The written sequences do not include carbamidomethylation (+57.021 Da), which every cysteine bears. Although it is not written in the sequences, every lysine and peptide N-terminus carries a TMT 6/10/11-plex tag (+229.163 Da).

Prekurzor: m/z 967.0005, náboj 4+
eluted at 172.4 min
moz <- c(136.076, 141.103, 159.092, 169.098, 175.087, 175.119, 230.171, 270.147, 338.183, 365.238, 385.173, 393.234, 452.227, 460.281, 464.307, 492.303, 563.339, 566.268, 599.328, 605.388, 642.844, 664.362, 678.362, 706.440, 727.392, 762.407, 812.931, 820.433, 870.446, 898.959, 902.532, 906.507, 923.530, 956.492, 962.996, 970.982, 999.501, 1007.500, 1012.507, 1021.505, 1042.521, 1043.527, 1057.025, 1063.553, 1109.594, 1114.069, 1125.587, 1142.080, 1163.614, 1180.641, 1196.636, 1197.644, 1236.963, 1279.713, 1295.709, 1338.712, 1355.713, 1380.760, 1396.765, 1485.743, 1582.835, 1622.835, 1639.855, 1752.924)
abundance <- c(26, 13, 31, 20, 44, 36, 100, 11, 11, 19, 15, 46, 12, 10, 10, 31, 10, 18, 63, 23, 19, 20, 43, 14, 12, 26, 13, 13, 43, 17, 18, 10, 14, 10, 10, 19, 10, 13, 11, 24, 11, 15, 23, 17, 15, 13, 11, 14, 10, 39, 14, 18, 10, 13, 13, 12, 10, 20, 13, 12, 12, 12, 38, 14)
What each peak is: nothing assigned
Ranking: unidentified
Measured neutral mass: 3863.973 Da

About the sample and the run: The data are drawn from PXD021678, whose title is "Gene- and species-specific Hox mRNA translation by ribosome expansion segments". Sample origin: Mus musculus. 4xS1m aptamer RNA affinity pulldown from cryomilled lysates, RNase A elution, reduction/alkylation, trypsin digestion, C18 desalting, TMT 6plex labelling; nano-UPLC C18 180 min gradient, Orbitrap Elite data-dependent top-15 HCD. Conditions of this sample: strain: C3H/10T1/2; material: cell lysate; extract: 4xS1m aptamer RNA pulldown, RNase A eluate. The proteins were cleaved with trypsin. The instrument in this experiment was LTQ Orbitrap Elite; ions were fragmented by HCD.